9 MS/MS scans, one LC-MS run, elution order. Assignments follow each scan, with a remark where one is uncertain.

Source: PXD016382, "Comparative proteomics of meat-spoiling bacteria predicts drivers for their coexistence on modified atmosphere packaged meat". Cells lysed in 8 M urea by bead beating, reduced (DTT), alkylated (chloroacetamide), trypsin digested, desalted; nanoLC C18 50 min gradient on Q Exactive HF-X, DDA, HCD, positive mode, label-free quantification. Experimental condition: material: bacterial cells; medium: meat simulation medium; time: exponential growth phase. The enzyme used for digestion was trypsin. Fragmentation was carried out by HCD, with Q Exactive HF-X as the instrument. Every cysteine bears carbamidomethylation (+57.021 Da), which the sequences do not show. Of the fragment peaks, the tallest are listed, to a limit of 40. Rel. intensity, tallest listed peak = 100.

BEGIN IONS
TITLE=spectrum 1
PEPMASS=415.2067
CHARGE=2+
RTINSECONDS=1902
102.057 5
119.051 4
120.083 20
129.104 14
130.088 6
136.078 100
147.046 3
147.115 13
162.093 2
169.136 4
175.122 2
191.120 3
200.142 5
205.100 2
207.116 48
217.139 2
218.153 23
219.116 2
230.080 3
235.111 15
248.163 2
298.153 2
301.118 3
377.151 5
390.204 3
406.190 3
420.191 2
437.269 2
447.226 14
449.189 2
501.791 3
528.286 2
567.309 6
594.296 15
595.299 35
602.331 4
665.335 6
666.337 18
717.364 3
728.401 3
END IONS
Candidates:
1. YAFGGDAK at M+1	high
Theoretical neutral mass: 827.3814 Da; Protein match: Dipeptidase PepV (pepV, A0AAW9K5N3)
Annotation:
- 147.12: y1 +K
- 218.15: y2 +A
- 390.20: y4 +GD
- 447.23: y5 +G
- 594.30: y6 +F
- 665.34: y7 +A
- 235.11: b2 +YA
- 129.10: y1-H2O
- 130.09: y1-NH3
- 200.14: y2-H2O
- 207.12: a2
- 406.19: precursor-NH3 2+
- 191.12: int(AF-CO)
- 205.10: int(FG)
- 219.12: int(AF)
- 230.08: int(GGD)
- 301.12: int(GGDA)
- 377.15: int(FGGD)
- 120.08: Imm-F
- 136.08: Imm-Y
- 595.30: y6 isotope
- 666.34: y7 isotope

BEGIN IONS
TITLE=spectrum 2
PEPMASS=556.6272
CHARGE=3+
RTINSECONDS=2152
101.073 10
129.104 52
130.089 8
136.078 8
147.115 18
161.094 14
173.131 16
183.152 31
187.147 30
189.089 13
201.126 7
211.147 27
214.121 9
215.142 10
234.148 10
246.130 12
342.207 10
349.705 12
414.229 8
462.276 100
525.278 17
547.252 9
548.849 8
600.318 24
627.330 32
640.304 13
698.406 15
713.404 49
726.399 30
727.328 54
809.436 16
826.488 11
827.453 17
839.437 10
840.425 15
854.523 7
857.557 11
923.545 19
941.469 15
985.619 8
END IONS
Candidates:
1. AIRNDGVTLSDYQSK at M+1	high
Theoretical neutral mass: 1665.8322 Da
Annotation:
- 147.12: y1 +K
- 234.15: y2 +S
- 525.28: y4 +YQ
- 640.30: y5 +D
- 727.33: y6 +S
- 840.43: y7 +L
- 941.47: y8 +T
- 627.33: b6
- 726.40: b7 +V
- 827.45: b8 +T
- 414.23: b8 2+
- 129.10: y1-H2O
- 130.09: y1-NH3
- 809.44: b8-H2O
- 698.41: a7
- 101.07: Imm-Q
- 136.08: Imm-Y

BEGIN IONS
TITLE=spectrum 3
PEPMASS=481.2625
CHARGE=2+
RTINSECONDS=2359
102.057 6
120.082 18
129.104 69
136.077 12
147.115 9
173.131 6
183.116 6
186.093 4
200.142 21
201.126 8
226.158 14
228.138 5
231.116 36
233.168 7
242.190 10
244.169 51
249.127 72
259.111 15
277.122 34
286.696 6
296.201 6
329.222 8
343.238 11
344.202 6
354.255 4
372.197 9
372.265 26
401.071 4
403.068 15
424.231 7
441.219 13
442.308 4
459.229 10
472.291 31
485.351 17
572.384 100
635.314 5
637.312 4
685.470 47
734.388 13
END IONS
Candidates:
1. NIVMEEVK	medium
Annotation:
- 147.12: y1 +K
- 635.31: y5
- 734.39: y6 +V
- 424.23: y7 2+ +I
- 228.14: b2 +NI
- 129.10: y1-H2O
- 441.22: b4-NH3
- 200.14: a2
- 102.06: Imm-E

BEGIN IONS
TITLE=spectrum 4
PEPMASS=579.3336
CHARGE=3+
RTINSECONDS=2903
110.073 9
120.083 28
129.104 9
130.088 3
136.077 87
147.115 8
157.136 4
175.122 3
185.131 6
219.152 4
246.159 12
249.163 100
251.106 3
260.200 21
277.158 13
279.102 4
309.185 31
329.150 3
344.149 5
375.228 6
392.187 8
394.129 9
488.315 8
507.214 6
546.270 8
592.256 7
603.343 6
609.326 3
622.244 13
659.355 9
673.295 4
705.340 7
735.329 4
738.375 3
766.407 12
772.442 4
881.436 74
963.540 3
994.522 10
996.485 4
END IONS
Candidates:
1. AKPVYYAGLLIQNER at M+1	medium
Annotation:
- 175.12: y1 +R
- 546.27: y4 +QNE
- 659.36: y5 +I
- 772.44: y6 +L
- 963.54: b9
- 136.08: Imm-Y

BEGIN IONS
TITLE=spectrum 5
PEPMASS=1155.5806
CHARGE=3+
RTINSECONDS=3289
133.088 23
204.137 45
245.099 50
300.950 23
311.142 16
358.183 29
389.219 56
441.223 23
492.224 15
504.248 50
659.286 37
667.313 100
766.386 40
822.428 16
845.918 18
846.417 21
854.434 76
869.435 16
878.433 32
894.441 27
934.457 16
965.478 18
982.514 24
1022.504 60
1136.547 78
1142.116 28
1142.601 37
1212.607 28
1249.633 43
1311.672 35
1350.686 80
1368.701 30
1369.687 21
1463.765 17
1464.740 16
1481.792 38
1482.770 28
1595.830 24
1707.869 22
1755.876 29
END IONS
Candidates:
1. GYTEAHPLLTEVGINCPM[+15.9949]ITLNGAQVYDGQGK at M+2	fairly high
Theoretical neutral mass: 3461.6595 Da; Protein match: Cof-type HAD-IIB family hydrolase (RAK27_02875, A0AAW9JQ36)
Annotation:
- 204.14: y2 +GK
- 389.22: y4 +GQ
- 504.25: y5 +D
- 667.31: y6 +Y
- 766.39: y7 +V
- 894.44: y8 +Q
- 965.48: y9 +A
- 1022.50: y10 +G
- 1136.55: y11 +N
- 1249.63: y12 +L
- 1350.69: y13 +T
- 1463.77: y14 +I
- 1707.87: y16 +PM[+15.9949]
- 854.43: y16 2+
- 934.46: y17 2+ +C
- 659.29: b6
- 869.44: b8 +PL
- 982.51: b9 +L
- 1212.61: b11 +TE
- 1311.67: b12 +V
- 1368.70: b13 +G
- 1481.79: b14 +I
- 1595.83: b15 +N
- 1755.88: b16 +C
- 878.43: b16 2+
- 822.43: y16-CH4SO 2+
- 845.92: y16-NH3 2+
- 245.10: int(PM[+15.9949])
- 358.18: int(PM[+15.9949]I)
- 846.42: y16-NH3 2+ isotope

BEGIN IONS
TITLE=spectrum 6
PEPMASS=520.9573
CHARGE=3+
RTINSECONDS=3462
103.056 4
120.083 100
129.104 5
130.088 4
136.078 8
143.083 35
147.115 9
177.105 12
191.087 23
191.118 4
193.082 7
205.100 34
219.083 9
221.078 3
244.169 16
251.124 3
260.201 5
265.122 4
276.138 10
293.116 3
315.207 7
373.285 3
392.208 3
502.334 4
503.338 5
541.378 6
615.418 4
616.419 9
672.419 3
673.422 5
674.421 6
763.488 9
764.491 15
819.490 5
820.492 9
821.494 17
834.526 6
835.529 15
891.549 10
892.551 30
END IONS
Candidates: no confident match

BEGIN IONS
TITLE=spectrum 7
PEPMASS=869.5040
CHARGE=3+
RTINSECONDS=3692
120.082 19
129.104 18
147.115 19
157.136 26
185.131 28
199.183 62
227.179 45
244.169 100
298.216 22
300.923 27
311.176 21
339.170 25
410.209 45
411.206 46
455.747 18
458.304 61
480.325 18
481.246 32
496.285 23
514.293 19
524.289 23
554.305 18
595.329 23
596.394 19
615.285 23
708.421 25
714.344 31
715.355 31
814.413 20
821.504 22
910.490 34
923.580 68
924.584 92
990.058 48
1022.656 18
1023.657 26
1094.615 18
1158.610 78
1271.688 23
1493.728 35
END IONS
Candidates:
1. LIAESIPNAQLAIIPAADHFLIM[+15.9949]K at M+1	fairly high
Theoretical neutral mass: 2604.4349 Da; Protein match: Alpha/beta hydrolase (RAK27_06910, A0AAW9JP28)
Annotation:
- 147.12: y1 +K
- 1158.61: y10
- 1271.69: y11 +I
- 990.06: y18 2+
- 227.18: b2 +LI
- 298.22: b3 +A
- 514.29: b5 +ES
- 129.10: y1-H2O
- 1094.62: y10-CH4SO
- 496.29: b5-H2O
- 199.18: a2
- 411.21: int(PNAQ)
- 524.29: int(PNAQL)
- 595.33: int(PNAQLA)
- 120.08: Imm-F

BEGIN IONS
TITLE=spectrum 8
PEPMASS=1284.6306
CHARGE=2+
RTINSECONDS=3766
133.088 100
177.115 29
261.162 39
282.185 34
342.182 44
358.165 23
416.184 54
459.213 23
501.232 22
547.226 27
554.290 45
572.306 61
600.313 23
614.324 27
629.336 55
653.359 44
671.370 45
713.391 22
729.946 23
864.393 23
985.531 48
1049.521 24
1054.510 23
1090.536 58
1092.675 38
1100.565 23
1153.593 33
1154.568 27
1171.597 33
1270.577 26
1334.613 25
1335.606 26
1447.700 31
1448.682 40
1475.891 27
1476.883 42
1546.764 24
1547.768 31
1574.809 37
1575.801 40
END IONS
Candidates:
1. IFATDPDLFVLDEPTTGMDIEAR at M+2	low
Annotation:
- 1090.54: y10
- 1334.61: y12 +DE
- 1447.70: y13 +L
- 1546.76: y14 +V
- 261.16: b2 +IF
- 1335.61: y12 isotope
- 1547.77: y14 isotope

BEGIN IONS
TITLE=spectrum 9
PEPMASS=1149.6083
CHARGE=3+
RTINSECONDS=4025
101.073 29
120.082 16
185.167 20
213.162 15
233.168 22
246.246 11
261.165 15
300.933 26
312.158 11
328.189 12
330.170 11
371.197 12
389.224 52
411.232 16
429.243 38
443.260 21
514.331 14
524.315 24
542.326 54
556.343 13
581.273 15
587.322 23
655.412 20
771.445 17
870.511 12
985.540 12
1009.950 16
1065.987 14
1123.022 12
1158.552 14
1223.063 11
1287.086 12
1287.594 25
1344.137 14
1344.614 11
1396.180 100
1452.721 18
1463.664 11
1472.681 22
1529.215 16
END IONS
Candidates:
1. IVDTLLPEGVEIDAEKDMSEYIDVAISAGPQK at M+1	fairly high
Theoretical neutral mass: 3444.7222 Da; Protein match: Regulatory protein MsrR (RAK27_04420, A0AAW9K3S3)
Annotation:
- 429.24: y4
- 587.32: y6 +SA
- 771.45: y8 +AI
- 870.51: y9 +V
- 985.54: y10 +D
- 1396.18: y26 2+
- 1452.72: y27 2+ +L
- 213.16: b2 +IV
- 328.19: b3 +D
- 542.33: b5 +TL
- 655.41: b6 +L
- 411.23: b4-H2O
- 524.32: b5-H2O
- 185.17: a2
- 514.33: a5
- 312.16: int(DTL-H2O)
- 330.17: int(DTL)
- 101.07: Imm-Q